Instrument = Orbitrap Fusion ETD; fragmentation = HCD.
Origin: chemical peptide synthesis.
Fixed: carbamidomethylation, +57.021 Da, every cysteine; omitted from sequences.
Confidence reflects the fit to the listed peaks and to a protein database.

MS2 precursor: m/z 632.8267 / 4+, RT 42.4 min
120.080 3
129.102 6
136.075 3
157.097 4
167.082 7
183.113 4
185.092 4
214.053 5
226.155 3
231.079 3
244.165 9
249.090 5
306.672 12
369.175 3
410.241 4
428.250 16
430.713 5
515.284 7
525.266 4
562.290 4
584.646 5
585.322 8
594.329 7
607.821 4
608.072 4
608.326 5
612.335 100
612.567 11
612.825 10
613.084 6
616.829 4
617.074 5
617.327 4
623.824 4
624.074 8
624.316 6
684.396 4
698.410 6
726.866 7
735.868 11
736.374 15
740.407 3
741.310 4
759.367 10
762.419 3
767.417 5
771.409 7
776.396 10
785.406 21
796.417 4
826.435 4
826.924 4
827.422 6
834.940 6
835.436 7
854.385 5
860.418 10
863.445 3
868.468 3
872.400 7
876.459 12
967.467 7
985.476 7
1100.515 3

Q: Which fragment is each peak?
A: 244.17 [y2] | 428.25 [y4] | 515.28 [y5] | 612.34 [y6] | 306.67 [y6^2] | 759.37 [y7] | 860.42 [y8] | 430.71 [y8^2] | 872.40 [b7] | 985.48 [b8] | 1100.52 [b9] | 735.87 [b12^2] | 785.41 [b13^2] | 834.94 [b14^2] | 129.10 [y1-18] | 226.16 [y2-18] | 157.10 [y3-18^2] | 410.24 [y4-18] | 594.33 [y6-18] | 796.42 [y8-64] | 741.31 [b6-18] | 854.39 [b7-18] | 967.47 [b8-18] | 726.87 [b12-18^2] | 776.40 [b13-18^2] | 826.44 [b14-17^2] | 876.46 [b15-18^2] | 616.83 [p-64^4] | 167.08 [PS-18 internal] | 185.09 [PS internal] | 231.08 [TM(+15.99)-18 internal] | 249.09 [TM(+15.99) internal] | 369.18 [PSPS internal] | 617.07 [p-64^4 isotope] | 617.33 [p-64^4 2nd isotope] | 736.37 [b12^2 isotope] | 826.92 [b14-17^2 isotope] | 827.42 [b14-17^2 2nd isotope] | 835.44 [b14^2 isotope]

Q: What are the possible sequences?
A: ENKEEELIDKLEVVTM(+15.99)PSPSPK [0.99]

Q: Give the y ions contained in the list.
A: y2, y4, y5, y6, y7 and y8.